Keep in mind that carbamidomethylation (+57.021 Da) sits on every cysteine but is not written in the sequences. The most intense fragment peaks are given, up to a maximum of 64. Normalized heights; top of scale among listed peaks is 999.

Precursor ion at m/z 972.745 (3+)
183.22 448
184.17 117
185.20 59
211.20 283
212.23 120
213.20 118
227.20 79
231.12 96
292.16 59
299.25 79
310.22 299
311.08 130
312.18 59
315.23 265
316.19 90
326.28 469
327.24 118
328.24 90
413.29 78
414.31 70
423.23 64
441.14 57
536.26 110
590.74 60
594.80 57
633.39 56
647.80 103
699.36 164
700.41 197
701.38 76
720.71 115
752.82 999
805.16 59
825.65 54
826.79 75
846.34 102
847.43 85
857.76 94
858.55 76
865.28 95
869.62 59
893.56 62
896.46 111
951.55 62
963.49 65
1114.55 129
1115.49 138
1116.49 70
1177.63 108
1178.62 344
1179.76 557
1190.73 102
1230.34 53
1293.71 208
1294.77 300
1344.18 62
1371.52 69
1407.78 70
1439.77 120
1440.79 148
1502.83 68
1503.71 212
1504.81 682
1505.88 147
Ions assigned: 227.20 is y(2)-NH3, 315.23 is y(7)^2, 423.23 is b(4), 865.28 is b(19)-H2O^2, 893.56 is y(11)-H2O, 951.55 is y(12)-NH3, 1230.34 is b(12), 1293.71 is b(30)^2
Sequences that fit:
  YGSDDECSSASASSAGAGSNSGAGPGGALGSPK - weak, 60%

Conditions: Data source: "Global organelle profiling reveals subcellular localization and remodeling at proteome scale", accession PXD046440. The study covers Homo sapiens and Human coronavirus OC43. The study maps the subcellular location of human proteins by immuno-capture of organelles and subcellular structures from HEK293 cells carrying CRISPR-introduced endogenous tags, followed by mass spectrometry. It also profiles how protein localization changes after infection with coronavirus OC43. A centrifugation-based nuclear/organelle/cytosol fractionation complements the immunoprecipitations. Recorded for this sample: strain: HEK293; material: cells. Digestion: trypsin. The mass spectrometer used was Orbitrap Fusion Lumos, with HCD as the fragmentation method. MS2 resolution: low (0.5 m/z tolerance).